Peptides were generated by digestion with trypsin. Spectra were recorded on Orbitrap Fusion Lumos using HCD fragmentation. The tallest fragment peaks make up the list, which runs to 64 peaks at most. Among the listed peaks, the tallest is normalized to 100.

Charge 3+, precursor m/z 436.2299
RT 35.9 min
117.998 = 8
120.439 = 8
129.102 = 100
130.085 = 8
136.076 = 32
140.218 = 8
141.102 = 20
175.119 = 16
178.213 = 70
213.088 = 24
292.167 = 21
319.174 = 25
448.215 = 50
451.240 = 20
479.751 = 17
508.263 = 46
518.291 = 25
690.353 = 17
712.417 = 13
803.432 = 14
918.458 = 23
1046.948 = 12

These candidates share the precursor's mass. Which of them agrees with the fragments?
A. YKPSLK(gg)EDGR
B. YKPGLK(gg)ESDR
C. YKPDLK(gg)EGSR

Option C: YKPDLK(gg)EGSR. Match counts for b and y ions: 4 for A, 4 for B and 8 for C.

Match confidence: very high
Peak identities: 136.076 [imm. Y] | 175.119 [y1] | 213.088 [PD internal] | 292.167 [b2] | 319.174 [y3] | 448.215 [y4] | 508.263 [y8 2+] | 690.353 [y5] | 803.432 [y6] | 918.458 [y7]